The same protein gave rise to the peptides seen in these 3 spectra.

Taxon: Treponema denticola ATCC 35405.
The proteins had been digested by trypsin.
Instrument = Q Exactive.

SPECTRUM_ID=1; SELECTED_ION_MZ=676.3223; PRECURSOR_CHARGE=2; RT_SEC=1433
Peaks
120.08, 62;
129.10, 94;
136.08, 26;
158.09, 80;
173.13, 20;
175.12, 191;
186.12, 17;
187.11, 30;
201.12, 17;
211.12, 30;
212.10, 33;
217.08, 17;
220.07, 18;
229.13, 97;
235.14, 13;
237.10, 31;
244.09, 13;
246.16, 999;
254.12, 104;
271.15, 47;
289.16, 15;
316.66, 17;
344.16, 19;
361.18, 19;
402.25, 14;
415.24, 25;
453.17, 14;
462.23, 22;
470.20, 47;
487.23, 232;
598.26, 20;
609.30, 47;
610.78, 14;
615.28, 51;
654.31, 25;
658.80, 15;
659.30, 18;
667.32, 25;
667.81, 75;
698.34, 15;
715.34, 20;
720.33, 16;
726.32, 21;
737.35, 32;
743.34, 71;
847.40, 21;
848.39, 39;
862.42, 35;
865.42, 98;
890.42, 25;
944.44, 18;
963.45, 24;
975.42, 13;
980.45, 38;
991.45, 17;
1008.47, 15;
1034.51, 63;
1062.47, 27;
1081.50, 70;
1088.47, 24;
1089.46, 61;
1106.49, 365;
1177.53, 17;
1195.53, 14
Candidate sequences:
- NRTDQQFTDAR [almost certain]
Peak labels:
120.08: Imm-F
158.09: y1-NH3
175.12: y1
217.08: internal-TD
229.13: y2-NH3
244.09: internal-DQ
246.16: y2
254.12: b2-NH3
271.15: b2
344.16: y3-NH3
361.18: y3
462.23: y4
470.20: b4-NH3
487.23: b4
598.26: b5-NH3
609.30: y5
610.78: y10-NH3++
615.28: b5
667.32: p-H2O++
667.81: p-NH3++
720.33: y6-NH3
726.32: b6-NH3
737.35: y6
743.34: b6
847.40: y7-H2O
848.39: y7-NH3
862.42: a7
865.42: y7
890.42: b7
980.45: y8
1081.50: y9
1088.47: b9-H2O
1089.46: b9-NH3
1106.49: b9
1177.53: b10

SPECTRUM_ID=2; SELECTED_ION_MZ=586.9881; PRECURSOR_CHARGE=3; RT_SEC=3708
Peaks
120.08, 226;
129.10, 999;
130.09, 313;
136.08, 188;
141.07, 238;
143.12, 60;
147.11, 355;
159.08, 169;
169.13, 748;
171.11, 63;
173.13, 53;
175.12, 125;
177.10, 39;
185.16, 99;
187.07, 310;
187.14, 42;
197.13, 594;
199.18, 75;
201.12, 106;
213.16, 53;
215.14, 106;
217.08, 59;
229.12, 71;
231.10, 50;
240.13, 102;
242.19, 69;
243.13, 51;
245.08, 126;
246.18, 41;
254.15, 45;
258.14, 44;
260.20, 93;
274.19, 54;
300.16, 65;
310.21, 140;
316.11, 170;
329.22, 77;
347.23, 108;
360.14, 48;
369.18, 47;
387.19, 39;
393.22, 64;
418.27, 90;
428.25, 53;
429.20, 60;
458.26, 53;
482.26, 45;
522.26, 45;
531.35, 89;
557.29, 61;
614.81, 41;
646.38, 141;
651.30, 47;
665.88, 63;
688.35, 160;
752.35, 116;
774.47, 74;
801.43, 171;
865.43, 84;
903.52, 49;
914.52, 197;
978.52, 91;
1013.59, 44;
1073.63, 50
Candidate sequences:
- ADELKEGLEKDIASLK [almost certain]
Peak labels:
129.10: y1-H2O
130.09: y1-NH3
147.11: y1
159.08: a2
187.07: b2
201.12: y4-NH3++
242.19: y2-H2O
260.20: y2
300.16: internal-EGL
316.11: b3
329.22: y3-H2O
347.23: y3
387.19: internal-DIAS
418.27: y4
428.25: internal-LKEG
429.20: b4
531.35: y5
557.29: b5
614.81: b11++
646.38: y6
665.88: y12++
774.47: y7
903.52: y8
1073.63: y10

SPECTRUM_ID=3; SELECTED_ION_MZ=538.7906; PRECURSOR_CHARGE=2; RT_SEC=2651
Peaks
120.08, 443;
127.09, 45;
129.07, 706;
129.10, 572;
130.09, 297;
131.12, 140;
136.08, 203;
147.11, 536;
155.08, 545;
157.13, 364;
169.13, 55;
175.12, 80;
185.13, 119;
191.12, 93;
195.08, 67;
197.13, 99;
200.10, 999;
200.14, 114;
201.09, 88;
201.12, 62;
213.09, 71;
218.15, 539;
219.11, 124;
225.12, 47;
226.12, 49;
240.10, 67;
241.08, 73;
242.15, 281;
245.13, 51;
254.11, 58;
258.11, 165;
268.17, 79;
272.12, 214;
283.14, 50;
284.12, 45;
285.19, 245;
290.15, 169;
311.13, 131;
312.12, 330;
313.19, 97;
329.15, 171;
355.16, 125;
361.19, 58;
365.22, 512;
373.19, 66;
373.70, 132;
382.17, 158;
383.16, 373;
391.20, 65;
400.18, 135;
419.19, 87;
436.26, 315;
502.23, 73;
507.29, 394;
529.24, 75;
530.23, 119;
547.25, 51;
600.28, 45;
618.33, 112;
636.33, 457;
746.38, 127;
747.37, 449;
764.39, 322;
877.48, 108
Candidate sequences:
- AGALQEAAFAK [almost certain]
Peak labels:
120.08: Imm-F
129.07: b2
129.10: y1-H2O
130.09: y1-NH3
147.11: y1
157.13: internal-AL-CO
185.13: internal-AL
191.12: internal-AF-CO
200.10: b3
200.14: y2-H2O
201.09: internal-EA
201.12: y2-NH3
218.15: y2
219.11: internal-AF
240.10: internal-QE-H2O
242.15: internal-LQ
254.11: internal-EAA-H2O
258.11: internal-QE
272.12: internal-EAA
285.19: a4
290.15: internal-AAF
311.13: internal-QEA-H2O
313.19: b4
329.15: internal-QEA
361.19: internal-AAFA
365.22: y3
373.70: y7-H2O++
400.18: internal-QEAA
419.19: internal-EAAF
436.26: y4
507.29: y5
618.33: y6-H2O
636.33: y6
746.38: y7-H2O
747.37: y7-NH3
764.39: y7
877.48: y8

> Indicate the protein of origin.
Uncharacterized protein (TDE_2293, Q73KC5).

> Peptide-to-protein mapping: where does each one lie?
AGALQEAAFAK (227-237), NRTDQQFTDAR (633-643), ADELKEGLEKDIASLK (797-812).

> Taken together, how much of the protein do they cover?
The sequence coverage is 38 of 1081 residues, equal to 4%.